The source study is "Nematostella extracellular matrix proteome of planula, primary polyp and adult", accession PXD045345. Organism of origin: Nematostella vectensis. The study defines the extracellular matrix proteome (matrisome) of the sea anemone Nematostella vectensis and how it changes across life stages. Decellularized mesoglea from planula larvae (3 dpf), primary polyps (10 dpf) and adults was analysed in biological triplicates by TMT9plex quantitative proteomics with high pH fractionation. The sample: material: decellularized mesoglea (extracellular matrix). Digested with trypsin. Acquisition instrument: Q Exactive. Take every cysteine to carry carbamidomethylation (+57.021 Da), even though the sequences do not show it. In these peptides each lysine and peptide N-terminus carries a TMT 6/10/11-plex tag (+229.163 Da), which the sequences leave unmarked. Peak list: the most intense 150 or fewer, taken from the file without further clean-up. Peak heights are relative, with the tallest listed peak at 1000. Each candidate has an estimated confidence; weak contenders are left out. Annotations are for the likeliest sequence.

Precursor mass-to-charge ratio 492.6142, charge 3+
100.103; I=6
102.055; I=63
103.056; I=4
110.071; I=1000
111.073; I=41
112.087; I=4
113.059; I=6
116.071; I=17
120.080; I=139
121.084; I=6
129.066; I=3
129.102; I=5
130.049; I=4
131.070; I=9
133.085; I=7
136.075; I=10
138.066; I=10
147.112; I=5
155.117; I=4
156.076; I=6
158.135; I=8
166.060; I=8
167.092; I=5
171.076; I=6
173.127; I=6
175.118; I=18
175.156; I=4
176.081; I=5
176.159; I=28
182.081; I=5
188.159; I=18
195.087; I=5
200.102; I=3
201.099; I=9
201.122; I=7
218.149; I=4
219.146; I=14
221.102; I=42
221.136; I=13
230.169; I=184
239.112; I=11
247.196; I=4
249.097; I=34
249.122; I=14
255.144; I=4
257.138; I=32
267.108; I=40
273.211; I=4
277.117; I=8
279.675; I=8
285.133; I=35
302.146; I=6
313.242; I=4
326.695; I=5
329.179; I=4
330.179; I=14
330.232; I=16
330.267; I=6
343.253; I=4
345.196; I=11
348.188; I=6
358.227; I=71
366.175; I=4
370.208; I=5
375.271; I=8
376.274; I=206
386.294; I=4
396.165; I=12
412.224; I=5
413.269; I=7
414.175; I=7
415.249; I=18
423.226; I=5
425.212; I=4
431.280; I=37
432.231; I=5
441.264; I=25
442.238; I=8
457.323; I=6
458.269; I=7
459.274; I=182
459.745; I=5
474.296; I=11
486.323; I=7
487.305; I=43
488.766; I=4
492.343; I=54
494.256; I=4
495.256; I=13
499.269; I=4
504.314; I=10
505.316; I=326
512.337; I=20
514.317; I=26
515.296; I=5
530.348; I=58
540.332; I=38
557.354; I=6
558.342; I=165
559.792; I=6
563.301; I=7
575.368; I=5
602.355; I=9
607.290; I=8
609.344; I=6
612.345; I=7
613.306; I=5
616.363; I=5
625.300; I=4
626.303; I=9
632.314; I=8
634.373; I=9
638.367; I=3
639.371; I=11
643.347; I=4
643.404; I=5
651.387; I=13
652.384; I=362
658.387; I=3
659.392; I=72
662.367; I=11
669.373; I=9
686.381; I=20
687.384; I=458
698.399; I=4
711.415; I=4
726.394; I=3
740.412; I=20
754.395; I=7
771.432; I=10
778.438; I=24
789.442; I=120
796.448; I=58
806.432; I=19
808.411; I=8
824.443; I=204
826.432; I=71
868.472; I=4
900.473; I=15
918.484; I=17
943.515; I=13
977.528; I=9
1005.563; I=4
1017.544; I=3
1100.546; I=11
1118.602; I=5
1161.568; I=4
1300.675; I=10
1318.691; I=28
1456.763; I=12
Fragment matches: 376.274 (y1), 505.316 (y2), 652.384 (y3), 326.695 (y3 2+), 789.442 (y4), 918.484 (y5), 459.745 (y5 2+), 1017.544 (y6), 1118.602 (y7), 358.227 (b1), 459.274 (b2), 558.342 (b3), 687.384 (b4), 824.443 (b5), 1100.546 (b7), 487.305 (y2-H2O), 634.373 (y3-H2O), 771.432 (y4-H2O), 900.473 (y5-H2O), 441.264 (b2-H2O), 540.332 (b3-H2O), 669.373 (b4-H2O), 806.432 (b5-H2O), 330.232 (a1), 431.280 (a2), 530.348 (a3), 659.392 (a4), 796.448 (a5), 173.127 (int. TV-CO), 201.122 (int. TV), 239.112 (int. EH-CO), 249.097 (int. EH-H2O), 249.122 (int. FE-CO), 257.138 (int. HF-CO), 267.108 (int. EH), 277.117 (int. FE), 285.133 (int. HF), 366.175 (int. VEH), 396.165 (int. EHF-H2O), 414.175 (int. EHF), 102.055 (imm E), 110.071 (imm H), 120.080 (imm F), 230.169 (tag ion), 111.073 (imm H iso1), 121.084 (imm F iso1)
Hits:
  QTVEHFEK, 0.99
Mods: only the fixed ones
Chemical formula: C61[13C]8H108N14[15N]2O19
Theoretical neutral mass: 1474.8186 Da
Cleavages seen: 7 of 7
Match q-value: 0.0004
From protein: W2 domain-containing protein (NEMVEDRAFT_v1g241916, A7S047)
Residues: 231-238
Observed mass: 1474.821 Da
Order taken from the database: none